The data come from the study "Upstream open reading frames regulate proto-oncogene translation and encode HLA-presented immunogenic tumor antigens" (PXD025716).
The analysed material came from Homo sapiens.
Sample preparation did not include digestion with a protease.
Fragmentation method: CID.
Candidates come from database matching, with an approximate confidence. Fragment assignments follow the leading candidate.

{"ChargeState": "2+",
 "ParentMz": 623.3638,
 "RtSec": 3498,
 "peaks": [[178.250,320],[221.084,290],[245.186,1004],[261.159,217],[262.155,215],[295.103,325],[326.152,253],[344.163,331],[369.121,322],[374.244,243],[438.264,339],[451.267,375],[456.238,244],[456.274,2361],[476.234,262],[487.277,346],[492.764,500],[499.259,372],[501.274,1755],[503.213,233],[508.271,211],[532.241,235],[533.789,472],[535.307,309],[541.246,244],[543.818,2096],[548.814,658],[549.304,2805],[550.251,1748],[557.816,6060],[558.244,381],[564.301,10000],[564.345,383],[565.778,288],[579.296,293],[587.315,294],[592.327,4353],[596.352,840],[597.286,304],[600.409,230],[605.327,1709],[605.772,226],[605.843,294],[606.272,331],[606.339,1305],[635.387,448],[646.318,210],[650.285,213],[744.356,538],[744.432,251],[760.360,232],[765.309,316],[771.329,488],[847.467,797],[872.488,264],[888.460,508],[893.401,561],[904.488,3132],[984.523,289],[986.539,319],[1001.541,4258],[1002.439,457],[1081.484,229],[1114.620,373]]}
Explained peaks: 245.19 y2; 261.16 b2; 492.76 b8-NH3++; 499.26 int. QQNK; 501.27 b8++; 548.81 b9-H2O++; 549.30 b9-NH3++; 557.82 b9++; 600.41 y5; 646.32 b5; 760.36 b6; 888.46 b7; 984.52 b8-NH3; 1001.54 b8; 1114.62 b9
Proposed peptide: FLEQQNKILL
Probability: 99%
Not ruled out: nothing close
Mods: none
Theoretical neutral mass: 1244.7129 Da
Intensity explained: 32%
Bond coverage: 6 of 9
Protein match: Vimentin (VIM, P08670)
Position in protein: 123-132
Species: Homo sapiens
Order taken from the database: F1-L2, E3-Q5
Probable second peptide in the scan: FPEEFDKTSF (2+), giving 503.21 b4; 597.29 y5; 650.29 b5; 744.36 y6; 765.31 b6; 893.40 b7; 1002.44 y8; 1081.48 b9